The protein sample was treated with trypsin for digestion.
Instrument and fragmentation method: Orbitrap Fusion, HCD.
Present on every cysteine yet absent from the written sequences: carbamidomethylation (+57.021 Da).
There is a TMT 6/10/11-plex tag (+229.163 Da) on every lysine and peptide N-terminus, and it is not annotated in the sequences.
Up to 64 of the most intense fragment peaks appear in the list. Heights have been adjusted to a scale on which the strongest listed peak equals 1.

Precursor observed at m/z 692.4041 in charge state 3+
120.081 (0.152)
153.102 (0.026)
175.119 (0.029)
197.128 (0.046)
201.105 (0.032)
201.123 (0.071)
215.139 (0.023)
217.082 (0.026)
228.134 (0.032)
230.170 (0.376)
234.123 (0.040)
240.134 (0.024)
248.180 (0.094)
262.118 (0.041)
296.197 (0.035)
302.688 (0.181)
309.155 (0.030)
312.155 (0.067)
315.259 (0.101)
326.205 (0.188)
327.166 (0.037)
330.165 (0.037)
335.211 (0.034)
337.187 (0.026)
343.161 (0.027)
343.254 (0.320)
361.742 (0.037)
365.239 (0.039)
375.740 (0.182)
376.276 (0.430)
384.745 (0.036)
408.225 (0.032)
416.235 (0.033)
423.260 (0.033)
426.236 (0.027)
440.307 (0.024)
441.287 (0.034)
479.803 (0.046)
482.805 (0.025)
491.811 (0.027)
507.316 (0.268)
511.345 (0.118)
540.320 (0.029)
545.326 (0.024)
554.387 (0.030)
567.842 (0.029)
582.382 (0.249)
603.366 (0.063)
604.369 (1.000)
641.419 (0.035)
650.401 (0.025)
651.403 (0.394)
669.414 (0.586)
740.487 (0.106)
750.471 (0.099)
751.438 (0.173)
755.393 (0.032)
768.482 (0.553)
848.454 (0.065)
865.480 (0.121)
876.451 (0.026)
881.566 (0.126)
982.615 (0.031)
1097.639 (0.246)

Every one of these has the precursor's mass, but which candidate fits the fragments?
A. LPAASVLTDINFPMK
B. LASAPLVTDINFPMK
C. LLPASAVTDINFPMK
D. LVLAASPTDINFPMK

Option A. Matched fragment ions of the b and y series: 15 for A, 11 for B, 10 for C and 10 for D.

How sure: 0.99
Peak assignments: 120.081 = F immonium, 197.128 = LT-H2O internal, 215.139 = LT internal, 217.082 = TD internal, 228.134 = IN internal, 230.170 = intact tag, 234.123 = NF-CO internal, 240.134 = PAA internal, 262.118 = NF internal, 302.688 = y3^2, 312.155 = LTD-H2O internal, 315.259 = a1, 327.166 = PAAS internal, 330.165 = LTD internal, 343.161 = DIN internal, 343.254 = b1, 376.276 = y1, 426.236 = PAASV internal, 440.307 = b2, 507.316 = y2, 511.345 = b3, 554.387 = a4, 582.382 = b4, 604.369 = y3, 641.419 = a5, 651.403 = b5-H2O, 669.414 = b5, 740.487 = a6, 750.471 = b6-H2O, 751.438 = y4, 768.482 = b6, 848.454 = y5-NH3, 865.480 = y5, 881.566 = b7, 982.615 = b8, 1097.639 = b9